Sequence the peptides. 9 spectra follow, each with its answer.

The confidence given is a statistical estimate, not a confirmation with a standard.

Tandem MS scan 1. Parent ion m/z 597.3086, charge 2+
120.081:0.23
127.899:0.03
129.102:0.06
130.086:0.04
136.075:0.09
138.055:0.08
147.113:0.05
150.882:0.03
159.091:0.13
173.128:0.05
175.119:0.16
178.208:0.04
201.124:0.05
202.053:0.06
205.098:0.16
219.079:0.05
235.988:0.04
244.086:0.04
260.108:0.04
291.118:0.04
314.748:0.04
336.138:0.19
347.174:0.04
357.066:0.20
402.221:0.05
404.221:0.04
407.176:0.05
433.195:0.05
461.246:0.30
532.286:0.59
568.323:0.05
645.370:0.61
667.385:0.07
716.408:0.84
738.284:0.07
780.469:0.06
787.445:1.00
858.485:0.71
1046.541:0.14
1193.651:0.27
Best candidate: FGMAAALAGTQR (99%)
Calculated monoisotopic mass: 1192.6023 Da
Precursor neutral mass: 1192.603 Da
Marked peaks: 120.08 (Imm-F); 175.12 (y1); 205.10 (b2); 260.11 (GMA internal); 336.14 (b3); 404.22 (y3); 407.18 (b4); 461.25 (y4); 532.29 (y5); 645.37 (y6); 716.41 (y7); 787.45 (y8); 858.49 (y9); 1046.54 (y11)

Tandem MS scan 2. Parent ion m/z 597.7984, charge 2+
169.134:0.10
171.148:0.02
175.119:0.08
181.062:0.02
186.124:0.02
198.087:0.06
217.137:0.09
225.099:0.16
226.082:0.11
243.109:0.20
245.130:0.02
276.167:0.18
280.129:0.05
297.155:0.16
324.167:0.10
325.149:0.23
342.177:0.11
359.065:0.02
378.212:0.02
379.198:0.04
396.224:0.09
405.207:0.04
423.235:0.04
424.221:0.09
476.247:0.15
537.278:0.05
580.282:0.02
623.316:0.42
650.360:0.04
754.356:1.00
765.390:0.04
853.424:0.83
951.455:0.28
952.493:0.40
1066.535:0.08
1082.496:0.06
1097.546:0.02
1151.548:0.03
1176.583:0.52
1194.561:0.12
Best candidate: QNVVMFAETR (99%)
Calculated monoisotopic mass: 1193.5863 Da
Precursor neutral mass: 1193.582 Da
Marked peaks: 175.12 (y1); 225.10 (b2-H2O); 226.08 (b2-NH3); 243.11 (b2); 276.17 (y2); 324.17 (b3-H2O); 325.15 (b3-NH3); 342.18 (b3); 405.21 (y3); 423.24 (b4-H2O); 424.22 (b4-NH3); 476.25 (y4); 623.32 (y5); 754.36 (y6); 853.42 (y7); 952.49 (y8); 1066.54 (y9)

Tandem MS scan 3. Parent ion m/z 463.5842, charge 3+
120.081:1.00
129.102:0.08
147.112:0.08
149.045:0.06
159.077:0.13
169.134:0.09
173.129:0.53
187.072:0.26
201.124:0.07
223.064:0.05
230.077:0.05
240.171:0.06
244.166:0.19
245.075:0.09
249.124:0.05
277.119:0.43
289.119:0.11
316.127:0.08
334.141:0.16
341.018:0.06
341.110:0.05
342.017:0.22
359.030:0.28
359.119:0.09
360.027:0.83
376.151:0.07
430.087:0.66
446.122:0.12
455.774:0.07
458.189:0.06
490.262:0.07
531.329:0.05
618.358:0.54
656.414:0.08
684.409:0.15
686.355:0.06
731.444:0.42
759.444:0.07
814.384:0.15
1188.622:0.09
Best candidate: SIEDNVISIDRK (90%)
Calculated monoisotopic mass: 1387.7307 Da
Precursor neutral mass: 1387.731 Da
Marked peaks: 129.10 (y1-H2O); 147.11 (y1); 173.13 (a2); 201.12 (b2); 341.11 (EDN-H2O internal); 359.12 (EDN internal); 458.19 (EDNV internal); 531.33 (y4); 618.36 (y5); 731.44 (y6); 1188.62 (y10)

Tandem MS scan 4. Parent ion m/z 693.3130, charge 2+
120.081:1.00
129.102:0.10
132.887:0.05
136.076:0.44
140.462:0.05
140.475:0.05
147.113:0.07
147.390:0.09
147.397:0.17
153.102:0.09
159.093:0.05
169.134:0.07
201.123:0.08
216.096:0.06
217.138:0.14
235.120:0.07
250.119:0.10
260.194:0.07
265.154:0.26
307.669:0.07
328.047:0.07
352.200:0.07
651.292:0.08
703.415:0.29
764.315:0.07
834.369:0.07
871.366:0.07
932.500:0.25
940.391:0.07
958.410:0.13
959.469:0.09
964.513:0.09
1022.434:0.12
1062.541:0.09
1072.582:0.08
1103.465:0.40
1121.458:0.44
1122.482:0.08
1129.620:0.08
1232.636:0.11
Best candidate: GVMPHEYGSYFV (90%)
Calculated monoisotopic mass: 1384.6122 Da
Precursor neutral mass: 1384.611 Da
Marked peaks: 120.08 (Imm-F); 129.10 (a2); 136.08 (Imm-Y); 235.12 (PH internal); 265.15 (y2); 651.29 (b6); 871.37 (b8); 940.39 (b9-H2O); 958.41 (b9); 1103.47 (b10-H2O); 1121.46 (b10)

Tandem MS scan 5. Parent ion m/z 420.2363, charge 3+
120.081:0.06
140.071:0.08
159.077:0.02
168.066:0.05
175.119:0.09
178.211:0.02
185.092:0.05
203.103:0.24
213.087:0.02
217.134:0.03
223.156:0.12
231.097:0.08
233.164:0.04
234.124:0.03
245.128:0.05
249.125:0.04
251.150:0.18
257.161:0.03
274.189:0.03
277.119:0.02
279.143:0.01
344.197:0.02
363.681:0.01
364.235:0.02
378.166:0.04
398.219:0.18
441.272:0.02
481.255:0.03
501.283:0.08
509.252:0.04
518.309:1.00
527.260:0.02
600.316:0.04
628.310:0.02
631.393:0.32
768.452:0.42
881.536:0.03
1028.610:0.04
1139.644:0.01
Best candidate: TEFLHLPFVR (99%)
Calculated monoisotopic mass: 1257.6870 Da
Precursor neutral mass: 1257.687 Da
Marked peaks: 120.08 (Imm-F); 175.12 (y1); 203.10 (a2); 213.09 (b2-H2O); 217.13 (PF-CO internal); 223.16 (LH-CO internal); 231.10 (b2); 245.13 (PF internal); 249.13 (EF-CO internal); 251.15 (LH internal); 257.16 (y2-NH3); 274.19 (y2); 277.12 (EF internal); 344.20 (PFV internal); 364.24 (LHL internal); 378.17 (b3); 398.22 (FLH internal); 441.27 (y7++); 501.28 (y4-NH3); 518.31 (y4); 527.26 (EFLH internal); 600.32 (a5); 628.31 (b5); 631.39 (y5); 768.45 (y6); 881.54 (y7); 1028.61 (y8); 1139.64 (y9-H2O)

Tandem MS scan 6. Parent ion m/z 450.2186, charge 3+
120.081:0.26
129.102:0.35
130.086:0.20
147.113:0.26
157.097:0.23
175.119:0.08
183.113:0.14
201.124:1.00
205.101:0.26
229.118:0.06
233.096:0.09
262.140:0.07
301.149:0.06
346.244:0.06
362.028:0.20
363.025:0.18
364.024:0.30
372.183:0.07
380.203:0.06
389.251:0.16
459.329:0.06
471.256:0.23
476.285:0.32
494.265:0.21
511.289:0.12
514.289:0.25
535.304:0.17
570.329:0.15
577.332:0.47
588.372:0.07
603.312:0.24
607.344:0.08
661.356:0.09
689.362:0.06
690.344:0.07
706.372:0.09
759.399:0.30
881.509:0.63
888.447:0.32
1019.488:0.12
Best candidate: DLTMESHSSTLK (99%)
Calculated monoisotopic mass: 1347.6340 Da
Precursor neutral mass: 1347.634 Da
Marked peaks: 129.10 (y1-H2O); 130.09 (y1-NH3); 147.11 (y1); 201.12 (a2); 229.12 (b2); 380.20 (y7++); 535.30 (y5); 759.40 (y7); 888.45 (y8); 1019.49 (y9)

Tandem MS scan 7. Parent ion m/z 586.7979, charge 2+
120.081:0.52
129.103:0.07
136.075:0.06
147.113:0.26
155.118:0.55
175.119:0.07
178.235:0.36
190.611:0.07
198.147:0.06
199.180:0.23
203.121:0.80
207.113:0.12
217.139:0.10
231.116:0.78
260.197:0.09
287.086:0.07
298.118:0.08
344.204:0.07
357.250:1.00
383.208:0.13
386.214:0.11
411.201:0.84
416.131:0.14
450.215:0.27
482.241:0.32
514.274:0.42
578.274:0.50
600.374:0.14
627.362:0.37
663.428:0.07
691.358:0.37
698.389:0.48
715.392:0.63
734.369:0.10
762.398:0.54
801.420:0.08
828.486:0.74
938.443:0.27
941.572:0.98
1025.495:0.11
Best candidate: (pyro)-QWIALQQM(ox)R (99%)
Calculated monoisotopic mass: 1171.5808 Da
Precursor neutral mass: 1171.581 Da
Marked peaks: 175.12 (y1); 298.12 (b2); 383.21 (a3); 386.21 (y3-CH4SO); 411.20 (b3); 450.22 (y3); 482.24 (b4); 514.27 (y4-CH4SO); 578.27 (y4); 627.36 (y5-CH4SO); 691.36 (y5); 762.40 (y6)

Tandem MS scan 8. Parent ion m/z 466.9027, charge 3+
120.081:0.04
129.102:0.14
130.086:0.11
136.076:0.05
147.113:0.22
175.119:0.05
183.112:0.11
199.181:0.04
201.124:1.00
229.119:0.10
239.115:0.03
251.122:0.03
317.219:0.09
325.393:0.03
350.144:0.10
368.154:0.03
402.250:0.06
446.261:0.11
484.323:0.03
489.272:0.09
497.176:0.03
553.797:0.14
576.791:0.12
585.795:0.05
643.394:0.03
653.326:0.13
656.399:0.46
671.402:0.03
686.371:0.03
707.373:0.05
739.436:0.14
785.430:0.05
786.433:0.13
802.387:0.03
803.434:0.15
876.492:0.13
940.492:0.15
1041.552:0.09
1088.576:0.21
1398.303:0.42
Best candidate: DLETHM(ox)PLEGIK (99%)
Calculated monoisotopic mass: 1397.6861 Da
Precursor neutral mass: 1397.686 Da
Marked peaks: 129.10 (y1-H2O); 130.09 (y1-NH3); 147.11 (y1); 201.12 (a2); 229.12 (b2); 239.12 (TH internal); 317.22 (y3); 350.14 (ETH-H2O internal); 368.15 (ETH internal); 446.26 (y4); 553.80 (y10-CH4SO++); 576.79 (y10-H2O++); 585.80 (y10++); 656.40 (y6); 739.44 (y7-CH4SO); 785.43 (y7-H2O); 803.43 (y7); 876.49 (y8-CH4SO); 940.49 (y8)

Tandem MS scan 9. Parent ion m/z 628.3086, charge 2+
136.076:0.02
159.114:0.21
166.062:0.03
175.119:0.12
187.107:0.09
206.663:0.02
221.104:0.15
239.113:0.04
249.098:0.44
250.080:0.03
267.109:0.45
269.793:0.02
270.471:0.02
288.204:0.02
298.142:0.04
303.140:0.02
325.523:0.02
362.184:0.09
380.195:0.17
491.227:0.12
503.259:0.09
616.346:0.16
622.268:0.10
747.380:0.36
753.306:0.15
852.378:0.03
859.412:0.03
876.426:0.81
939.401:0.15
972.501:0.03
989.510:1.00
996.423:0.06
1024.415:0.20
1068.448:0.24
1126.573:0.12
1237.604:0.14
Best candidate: EHLEMLQAER (99%)
Calculated monoisotopic mass: 1254.6027 Da
Precursor neutral mass: 1254.603 Da
Marked peaks: 175.12 (y1); 239.11 (a2); 249.10 (b2-H2O); 267.11 (b2); 362.18 (b3-H2O); 380.20 (b3); 491.23 (b4-H2O); 503.26 (y4); 616.35 (y5); 622.27 (b5-H2O); 747.38 (y6); 859.41 (y7-NH3); 876.43 (y7); 989.51 (y8); 1126.57 (y9)

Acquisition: Organisms in this study: Spodoptera frugiperda and Trichoplusia ni. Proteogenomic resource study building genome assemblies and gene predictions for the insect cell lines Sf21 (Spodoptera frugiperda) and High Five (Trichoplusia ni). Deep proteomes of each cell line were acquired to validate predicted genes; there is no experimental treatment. The protease here was trypsin. Fragment m/z values are singly charged equivalents where a charge could be assigned, and as recorded otherwise.